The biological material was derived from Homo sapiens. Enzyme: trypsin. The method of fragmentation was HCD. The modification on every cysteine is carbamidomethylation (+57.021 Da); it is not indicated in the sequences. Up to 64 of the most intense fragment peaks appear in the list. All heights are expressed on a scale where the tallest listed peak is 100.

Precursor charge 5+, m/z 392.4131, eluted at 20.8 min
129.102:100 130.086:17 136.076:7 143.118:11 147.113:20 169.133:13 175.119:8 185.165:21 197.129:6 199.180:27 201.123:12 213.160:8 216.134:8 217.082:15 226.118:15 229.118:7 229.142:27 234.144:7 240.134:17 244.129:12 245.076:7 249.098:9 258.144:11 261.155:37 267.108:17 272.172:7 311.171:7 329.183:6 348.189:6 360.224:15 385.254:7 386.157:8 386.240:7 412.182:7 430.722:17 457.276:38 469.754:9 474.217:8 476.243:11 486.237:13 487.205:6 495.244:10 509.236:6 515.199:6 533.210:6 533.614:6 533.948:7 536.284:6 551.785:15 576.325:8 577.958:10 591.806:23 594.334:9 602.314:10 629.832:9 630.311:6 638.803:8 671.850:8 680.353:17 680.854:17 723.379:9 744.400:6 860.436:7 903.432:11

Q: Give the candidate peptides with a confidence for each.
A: {"IIDEKTGVIEHEHPVNK": "99%"}

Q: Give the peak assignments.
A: y1-18 at 129.102, y1-17 at 130.086, y1 at 147.113, a2 at 199.180, y4^2 at 229.142, int(TGV-18) at 240.134, y2-17 at 244.129, int(TGV) at 258.144, y2 at 261.155, int(PVN) at 311.171, y3 at 360.224, int(KTGV) at 386.240, y7^2 at 430.722, y4 at 457.276, int(DEKT) at 474.217, y8-18^2 at 486.237, y8^2 at 495.244, int(IEHE) at 509.236, int(EHEH) at 533.210, b14^3 at 533.614, b14^3+i at 533.948, y9^2 at 551.785, y15^3 at 577.958, y5 at 594.334, y11^2 at 629.832, y12^2 at 680.353, y12^2+i at 680.854, y6 at 723.379, y13^2 at 744.400, y7 at 860.436

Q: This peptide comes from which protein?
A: Disabled homolog 2 (DAB2, P98082), residues 104 to 120.

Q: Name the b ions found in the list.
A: b14.

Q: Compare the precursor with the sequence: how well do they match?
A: The deviation from the calculated m/z of 392.4127 is +1.1 ppm.

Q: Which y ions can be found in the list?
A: y1, y2, y3, y4, y5, y6, y7, y8, y9, y11, y12, y13 and y15.